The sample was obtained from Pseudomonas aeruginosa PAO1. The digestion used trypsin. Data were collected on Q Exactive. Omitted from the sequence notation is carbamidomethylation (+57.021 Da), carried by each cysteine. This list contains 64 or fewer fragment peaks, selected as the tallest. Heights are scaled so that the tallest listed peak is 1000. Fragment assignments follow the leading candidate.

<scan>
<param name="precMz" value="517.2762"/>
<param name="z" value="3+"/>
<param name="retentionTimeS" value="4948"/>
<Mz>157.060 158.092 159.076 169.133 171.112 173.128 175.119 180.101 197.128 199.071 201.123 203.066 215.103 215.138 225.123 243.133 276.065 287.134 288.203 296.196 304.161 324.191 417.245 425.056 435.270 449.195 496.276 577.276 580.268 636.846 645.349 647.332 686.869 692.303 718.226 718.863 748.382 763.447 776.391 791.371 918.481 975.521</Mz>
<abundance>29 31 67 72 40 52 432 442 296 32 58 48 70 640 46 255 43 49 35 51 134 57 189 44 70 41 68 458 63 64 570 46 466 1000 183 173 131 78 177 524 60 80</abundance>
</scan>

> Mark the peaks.
m/z 175.119: y1 +R
m/z 288.203: y2 +I
m/z 435.270: y3 +F
m/z 763.447: y6 +TQV
m/z 975.521: y8 +PD
m/z 645.349: y11^2 +SAR
m/z 718.863: y12^2 +M(ox)
m/z 158.092: y1-NH3
m/z 686.869: y12-CH4SO^2
m/z 197.128: b2-CH4SO

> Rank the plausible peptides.
IM(ox)SARPDTQVFIR (0.99)
Likely also present: ELVDCLER (2+), giving b2 243.133, y2 304.161, y3 417.245, y4 577.276, y5 692.303, y6 791.371